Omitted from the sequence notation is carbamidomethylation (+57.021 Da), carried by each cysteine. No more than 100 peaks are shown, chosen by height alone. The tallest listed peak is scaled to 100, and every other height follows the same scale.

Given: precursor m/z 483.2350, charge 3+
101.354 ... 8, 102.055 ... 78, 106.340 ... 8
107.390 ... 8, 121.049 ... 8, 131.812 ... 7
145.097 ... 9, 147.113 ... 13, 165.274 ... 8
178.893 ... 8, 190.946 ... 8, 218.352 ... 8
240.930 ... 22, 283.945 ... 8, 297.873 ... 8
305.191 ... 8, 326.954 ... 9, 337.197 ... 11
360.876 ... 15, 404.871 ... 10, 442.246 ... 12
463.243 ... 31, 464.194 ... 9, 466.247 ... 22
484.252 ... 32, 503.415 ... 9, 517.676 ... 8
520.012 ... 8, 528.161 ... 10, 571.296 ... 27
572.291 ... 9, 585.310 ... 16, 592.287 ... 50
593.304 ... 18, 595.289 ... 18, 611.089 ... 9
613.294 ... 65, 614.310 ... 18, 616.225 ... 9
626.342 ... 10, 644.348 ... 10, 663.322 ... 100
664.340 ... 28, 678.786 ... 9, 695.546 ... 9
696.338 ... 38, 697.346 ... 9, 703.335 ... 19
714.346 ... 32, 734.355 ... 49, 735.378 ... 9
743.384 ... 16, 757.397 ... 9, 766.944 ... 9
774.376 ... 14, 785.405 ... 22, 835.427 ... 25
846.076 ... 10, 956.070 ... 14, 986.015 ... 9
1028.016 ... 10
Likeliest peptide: [Acetyl]-RGVEETAAECRK (confidence 99%)
Monoisotopic mass: 1446.6885 Da; Matched intensity: 47%; Cleavages seen: 6 of 11; Taxon: Homo sapiens; Residues whose order the peaks leave open: R1-E5, C10-R11
Ion assignments: 102.055 [immonium E] | 147.113 [y1] | 337.197 [b3-H2O] | 463.243 [y3] | 466.247 [b4-H2O] | 592.287 [y4] | 595.289 [b5-H2O] | 613.294 [b5] | 663.322 [y5] | 696.338 [b6-H2O] | 697.346 [b6-H2O+i] | 714.346 [b6] | 734.355 [y6]

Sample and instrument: The sample under study is from Homo sapiens. Peptides were produced with trypsin as the protease. Peptides were fragmented with HCD.